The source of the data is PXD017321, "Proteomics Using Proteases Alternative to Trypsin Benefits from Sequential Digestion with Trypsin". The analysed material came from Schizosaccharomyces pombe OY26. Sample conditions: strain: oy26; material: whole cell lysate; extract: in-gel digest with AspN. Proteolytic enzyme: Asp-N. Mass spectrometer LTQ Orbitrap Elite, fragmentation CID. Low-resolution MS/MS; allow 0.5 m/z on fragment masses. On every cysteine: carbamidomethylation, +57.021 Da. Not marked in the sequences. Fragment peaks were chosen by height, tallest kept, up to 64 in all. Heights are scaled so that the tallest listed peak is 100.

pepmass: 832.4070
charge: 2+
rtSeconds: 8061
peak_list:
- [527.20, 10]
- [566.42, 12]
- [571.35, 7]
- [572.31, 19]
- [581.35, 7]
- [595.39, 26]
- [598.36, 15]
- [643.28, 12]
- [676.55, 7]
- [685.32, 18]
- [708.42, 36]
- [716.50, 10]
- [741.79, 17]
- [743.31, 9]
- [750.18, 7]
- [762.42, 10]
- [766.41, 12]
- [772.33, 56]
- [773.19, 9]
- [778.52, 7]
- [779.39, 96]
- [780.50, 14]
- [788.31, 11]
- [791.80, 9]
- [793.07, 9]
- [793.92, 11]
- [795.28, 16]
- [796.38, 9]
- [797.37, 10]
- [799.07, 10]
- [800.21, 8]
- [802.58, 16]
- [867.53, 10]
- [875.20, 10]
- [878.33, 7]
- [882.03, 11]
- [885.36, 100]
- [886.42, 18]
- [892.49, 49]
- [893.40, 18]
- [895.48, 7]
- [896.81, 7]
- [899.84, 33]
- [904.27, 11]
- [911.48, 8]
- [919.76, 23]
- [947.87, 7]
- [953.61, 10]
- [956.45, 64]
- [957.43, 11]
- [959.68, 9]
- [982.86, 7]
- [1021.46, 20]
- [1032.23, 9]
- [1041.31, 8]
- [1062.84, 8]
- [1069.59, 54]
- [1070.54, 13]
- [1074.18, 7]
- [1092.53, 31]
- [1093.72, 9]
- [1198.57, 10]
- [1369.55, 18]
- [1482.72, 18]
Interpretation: DVDEIAEIAIENGLY
Confidence: 99%
Modified residues: none | Elemental formula: C73H114N16O28 | Calculated monoisotopic mass: 1662.7988 Da | Share of listed intensity explained: 61% | Bonds covered: 9 of 14 | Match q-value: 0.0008 | Taxon: Schizosaccharomyces pombe | Specificity: one end was not made by the enzyme
Assigned peaks: b(5) at 572.31 | y(5) at 595.39 | b(6) at 643.28 | y(6) at 708.42 | b(7) at 772.33 | b(7) isotope at 773.19 | y(7) at 779.39 | y(7) isotope at 780.50 | b(8) at 885.36 | b(8) isotope at 886.42 | y(8) at 892.49 | y(8) isotope at 893.40 | b(9) at 956.45 | b(9) isotope at 957.43 | y(9) at 1021.46 | b(10) at 1069.59 | b(10) isotope at 1070.54 | y(10) at 1092.53 | y(10) isotope at 1093.72 | b(11) at 1198.57 | b(13) at 1369.55 | b(14) at 1482.72